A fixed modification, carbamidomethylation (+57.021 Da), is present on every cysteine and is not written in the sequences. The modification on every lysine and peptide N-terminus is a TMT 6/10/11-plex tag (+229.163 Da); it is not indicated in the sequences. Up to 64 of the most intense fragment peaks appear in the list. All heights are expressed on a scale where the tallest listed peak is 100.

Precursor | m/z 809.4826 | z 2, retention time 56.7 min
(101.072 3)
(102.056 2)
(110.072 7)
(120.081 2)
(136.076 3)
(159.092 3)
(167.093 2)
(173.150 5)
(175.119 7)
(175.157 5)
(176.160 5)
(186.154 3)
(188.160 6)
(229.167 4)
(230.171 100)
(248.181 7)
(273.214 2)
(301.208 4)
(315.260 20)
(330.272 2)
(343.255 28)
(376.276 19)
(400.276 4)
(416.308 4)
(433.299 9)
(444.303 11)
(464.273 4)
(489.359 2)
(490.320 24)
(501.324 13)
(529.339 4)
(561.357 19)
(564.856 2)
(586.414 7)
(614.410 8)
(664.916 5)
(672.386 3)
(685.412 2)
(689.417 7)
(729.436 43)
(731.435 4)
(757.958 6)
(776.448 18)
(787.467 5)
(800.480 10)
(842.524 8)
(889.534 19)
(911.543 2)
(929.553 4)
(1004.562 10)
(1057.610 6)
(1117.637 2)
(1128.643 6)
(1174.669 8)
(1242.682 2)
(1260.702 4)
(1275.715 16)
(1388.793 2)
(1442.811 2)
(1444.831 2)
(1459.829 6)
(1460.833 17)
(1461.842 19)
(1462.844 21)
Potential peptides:
  LTGIDISQAGGK (prob. 99%)
PTMs: only the fixed ones | Molecular formula: C65[13C]8H126N16[15N]2O22 | Calculated mass: 1616.9503 Da | Error: +0.2 ppm | Share of listed intensity explained: 71% | Bonds covered: 11 of 11 | Source protein: Flotillin (FLOT1, A0A669BWN0) | Position in protein: 411-422 | Protein's organism: Oreochromis niloticus | Stretches of unproven order: none
Annotated peaks:
m/z 230.171: cleaved tag
m/z 729.436: b5
m/z 343.255: b1
m/z 490.320: y3
m/z 315.260: a1
m/z 889.534: y7
m/z 561.357: y4
m/z 376.276: y1
m/z 776.448: y6
m/z 1275.715: y11
m/z 501.324: b3
m/z 444.303: b2
m/z 800.480: p-H2O++
m/z 1004.562: y8
m/z 433.299: y2
m/z 614.410: b4
m/z 842.524: b6
m/z 1174.669: y10
m/z 689.417: y5
m/z 586.414: a4
m/z 1057.610: b8
m/z 1128.643: b9
m/z 929.553: b7
m/z 416.308: a2
m/z 101.072: imm. Q
m/z 672.386: y5-NH3
m/z 1242.682: b11
m/z 1117.637: y9
m/z 911.543: b7-H2O

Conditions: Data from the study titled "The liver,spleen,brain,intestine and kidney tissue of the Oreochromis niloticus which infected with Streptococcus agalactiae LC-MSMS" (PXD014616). The sample was taken from Oreochromis niloticus niloticus. Sample details: fraction: 5. The protease here was trypsin. The mass spectrometer used was Q Exactive, with HCD as the fragmentation method.